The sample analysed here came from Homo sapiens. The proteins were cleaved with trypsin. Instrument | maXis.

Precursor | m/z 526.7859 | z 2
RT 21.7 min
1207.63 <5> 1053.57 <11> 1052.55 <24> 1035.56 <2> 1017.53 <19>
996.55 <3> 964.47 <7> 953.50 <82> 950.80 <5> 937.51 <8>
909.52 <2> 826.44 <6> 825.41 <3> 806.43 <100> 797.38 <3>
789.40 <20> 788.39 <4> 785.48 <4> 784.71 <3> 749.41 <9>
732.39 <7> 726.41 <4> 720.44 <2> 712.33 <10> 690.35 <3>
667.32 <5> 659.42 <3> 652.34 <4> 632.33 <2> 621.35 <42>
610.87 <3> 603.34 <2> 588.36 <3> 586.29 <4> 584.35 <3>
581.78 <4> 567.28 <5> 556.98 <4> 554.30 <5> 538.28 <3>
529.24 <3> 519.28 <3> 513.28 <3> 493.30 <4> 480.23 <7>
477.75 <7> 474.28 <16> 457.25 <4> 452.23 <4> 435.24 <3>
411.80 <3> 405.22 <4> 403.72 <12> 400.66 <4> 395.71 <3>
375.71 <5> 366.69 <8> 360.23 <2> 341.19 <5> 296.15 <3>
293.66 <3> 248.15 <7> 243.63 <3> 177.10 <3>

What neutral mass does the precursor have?
A neutral mass of 1051.557 Da follows from (m/z − 1.00728) × 2.

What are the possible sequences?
{"VFGQFNGKR": "99%"}

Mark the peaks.
y3 360.23
y4 474.28
y5 621.35
y6 749.41
y7 806.43
y7^2 403.72
y8 953.50
y4-17 457.25
y6-17 732.39
y6-17^2 366.69
y7-17 789.40
internal-FGQF 480.23

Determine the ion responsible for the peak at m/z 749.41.
m/z 749.41 corresponds to y6, i.e. the last 6 residues (QFNGKR), charge 1+.